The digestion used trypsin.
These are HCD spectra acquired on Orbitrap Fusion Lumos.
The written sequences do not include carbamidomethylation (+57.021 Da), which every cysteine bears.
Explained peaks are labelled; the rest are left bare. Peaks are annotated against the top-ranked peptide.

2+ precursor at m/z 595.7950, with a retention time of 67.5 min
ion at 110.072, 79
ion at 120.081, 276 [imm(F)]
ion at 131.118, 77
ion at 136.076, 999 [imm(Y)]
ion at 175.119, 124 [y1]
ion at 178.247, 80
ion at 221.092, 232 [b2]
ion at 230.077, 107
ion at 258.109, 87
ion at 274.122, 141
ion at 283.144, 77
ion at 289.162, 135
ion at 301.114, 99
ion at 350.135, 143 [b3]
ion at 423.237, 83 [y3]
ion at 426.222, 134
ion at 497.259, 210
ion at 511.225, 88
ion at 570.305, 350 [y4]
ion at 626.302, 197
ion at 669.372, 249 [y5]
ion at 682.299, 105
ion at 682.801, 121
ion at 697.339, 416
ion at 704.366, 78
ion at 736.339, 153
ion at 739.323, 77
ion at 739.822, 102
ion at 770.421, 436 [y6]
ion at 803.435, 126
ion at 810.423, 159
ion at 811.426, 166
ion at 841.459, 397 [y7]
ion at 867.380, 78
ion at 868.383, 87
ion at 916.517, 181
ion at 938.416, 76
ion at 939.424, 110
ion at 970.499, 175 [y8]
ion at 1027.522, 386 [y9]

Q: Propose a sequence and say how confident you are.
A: YGEATVFFTR, probability 0.99
Another precursor seems to contribute: QENRPAGMAYFDNALAEAHGGR [z=4] - b2 258.109, y3 289.162, y4 426.222, y5 497.259, y6 626.302, y7 697.339, y8 810.423